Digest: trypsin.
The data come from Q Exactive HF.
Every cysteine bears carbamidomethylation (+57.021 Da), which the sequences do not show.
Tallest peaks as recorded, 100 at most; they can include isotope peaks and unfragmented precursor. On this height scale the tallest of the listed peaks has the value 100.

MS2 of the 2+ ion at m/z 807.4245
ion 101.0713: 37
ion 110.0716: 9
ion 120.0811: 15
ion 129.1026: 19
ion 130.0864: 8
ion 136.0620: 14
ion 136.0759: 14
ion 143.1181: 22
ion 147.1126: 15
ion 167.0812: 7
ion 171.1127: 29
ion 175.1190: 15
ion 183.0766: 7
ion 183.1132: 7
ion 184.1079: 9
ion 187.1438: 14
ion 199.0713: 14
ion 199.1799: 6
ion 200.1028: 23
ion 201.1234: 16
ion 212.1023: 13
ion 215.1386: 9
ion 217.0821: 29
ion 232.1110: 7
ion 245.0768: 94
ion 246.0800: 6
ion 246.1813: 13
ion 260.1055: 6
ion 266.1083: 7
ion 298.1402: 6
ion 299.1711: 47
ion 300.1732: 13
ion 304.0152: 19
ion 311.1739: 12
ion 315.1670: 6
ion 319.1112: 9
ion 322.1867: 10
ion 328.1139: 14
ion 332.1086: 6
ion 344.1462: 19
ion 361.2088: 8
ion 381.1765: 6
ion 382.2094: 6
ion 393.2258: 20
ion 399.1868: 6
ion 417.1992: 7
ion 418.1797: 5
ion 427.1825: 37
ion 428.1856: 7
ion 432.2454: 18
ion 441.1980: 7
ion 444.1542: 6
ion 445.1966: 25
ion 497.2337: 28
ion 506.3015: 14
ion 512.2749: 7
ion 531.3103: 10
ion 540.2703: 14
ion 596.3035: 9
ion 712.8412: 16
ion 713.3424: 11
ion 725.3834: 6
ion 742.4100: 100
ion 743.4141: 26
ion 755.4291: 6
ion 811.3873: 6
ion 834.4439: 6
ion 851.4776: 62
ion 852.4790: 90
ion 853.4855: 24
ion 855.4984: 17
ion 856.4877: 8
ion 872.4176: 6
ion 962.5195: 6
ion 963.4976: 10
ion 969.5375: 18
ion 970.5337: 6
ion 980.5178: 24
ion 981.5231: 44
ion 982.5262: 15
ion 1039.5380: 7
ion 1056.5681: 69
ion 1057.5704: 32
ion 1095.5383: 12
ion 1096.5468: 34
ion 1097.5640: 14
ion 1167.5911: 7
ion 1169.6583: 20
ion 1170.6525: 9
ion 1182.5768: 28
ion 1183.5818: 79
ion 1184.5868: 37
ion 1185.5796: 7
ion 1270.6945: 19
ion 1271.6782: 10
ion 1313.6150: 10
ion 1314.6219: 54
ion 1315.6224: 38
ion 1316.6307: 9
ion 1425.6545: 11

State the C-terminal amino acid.
It is lysine (K).

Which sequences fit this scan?
N[Deamidated]EVTISNLPNVADVK
Confidence: very strong, 99%
Alternative assignments: n/a

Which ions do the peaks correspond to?
129.1026 y1-H2O; 130.0864 y1-NH3; 147.1126 y1; 217.0821 a2; 245.0768 b2; 246.0800 b2 isotope; 246.1813 y2; 311.1739 int PNV; 315.1670 int ISN; 344.1462 b3; 361.2088 y3; 382.2094 int PNVA; 417.1992 a4; 427.1825 b4-H2O; 428.1856 b4-H2O isotope; 432.2454 y4; 445.1966 b4; 497.2337 int PNVAD; 531.3103 y5; 540.2703 b5-H2O; 596.3035 int PNVADV; 725.3834 y7-NH3; 742.4100 y7; 743.4141 y7 isotope; 855.4984 y8; 969.5375 y9; 970.5337 y9 isotope; 1039.5380 y10-NH3; 1056.5681 y10; 1057.5704 y10 isotope; 1169.6583 y11; 1170.6525 y11 isotope; 1270.6945 y12

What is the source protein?
UDP-N-acetylglucosamine 1-carboxyvinyltransferase (murA, A0AAI8MMJ4), residues 37 to 51.

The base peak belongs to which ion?
For m/z 742.4100, the assignment is y7: the last 7 residues (PNVADVK), charge 1+.